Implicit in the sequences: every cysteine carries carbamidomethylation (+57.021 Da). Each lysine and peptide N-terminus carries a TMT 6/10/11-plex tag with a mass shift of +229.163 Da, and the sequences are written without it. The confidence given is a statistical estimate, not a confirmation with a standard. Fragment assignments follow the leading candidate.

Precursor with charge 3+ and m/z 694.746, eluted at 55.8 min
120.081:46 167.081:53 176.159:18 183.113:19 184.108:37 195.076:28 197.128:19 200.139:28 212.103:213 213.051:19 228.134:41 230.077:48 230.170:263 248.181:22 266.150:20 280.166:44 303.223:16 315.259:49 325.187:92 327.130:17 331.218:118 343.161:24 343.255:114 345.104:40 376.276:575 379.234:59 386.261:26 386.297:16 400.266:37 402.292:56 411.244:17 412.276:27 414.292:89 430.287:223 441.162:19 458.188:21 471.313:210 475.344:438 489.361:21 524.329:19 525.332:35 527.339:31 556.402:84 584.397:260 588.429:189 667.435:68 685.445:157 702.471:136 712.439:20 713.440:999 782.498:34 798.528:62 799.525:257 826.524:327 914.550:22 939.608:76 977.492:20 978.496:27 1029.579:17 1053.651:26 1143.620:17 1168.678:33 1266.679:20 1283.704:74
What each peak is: 376.276 is y1 +K, 475.344 is y2 +V, 588.429 is y3 +L, 702.471 is y4 +N, 799.525 is y5 +P, 400.266 is y5++, 914.550 is y6 +D, 1029.579 is y7 +D, 1143.620 is y8 +N, 343.255 is b1 +L, 414.292 is b2 +A, 471.313 is b3 +G, 584.397 is b4 +L, 713.440 is b5 +E, 826.524 is b6 +I, 939.608 is b7 +L, 1053.651 is b8 +N, 1168.678 is b9 +D, 1283.704 is b10 +D, 685.445 is y4-NH3, 782.498 is y5-NH3, 1266.679 is b10-NH3, 315.259 is a1, 386.297 is a2, 556.402 is a4, 798.528 is a6, 184.108 is internal PN-CO, 200.139 is internal LN-CO, 212.103 is internal PN, 228.134 is internal LN, 230.077 is internal ND, 325.187 is internal PNL, 327.130 is internal DPN, 343.161 is internal LND, 345.104 is internal NDD, 458.188 is internal LNDD, 230.170 is tag ion
Rank 1: LAGLEILNDDPNLVK
Assignment confidence: secure, 99%
Also possible: none
Chemical formula: C88[13C]8H162N20[15N]2O28; Monoisotopic mass: 2081.2138 Da; Protein: Tudor domain-containing protein 7 (Tdrd7, Q9R1R4); Position in protein: 594-608; Residues whose order the peaks leave open: none

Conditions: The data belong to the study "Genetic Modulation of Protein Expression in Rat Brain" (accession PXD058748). The sample was sourced from Rattus norvegicus. Conditions of this sample: material: whole brain. Enzyme: trypsin. Measured on Orbitrap Fusion (HCD).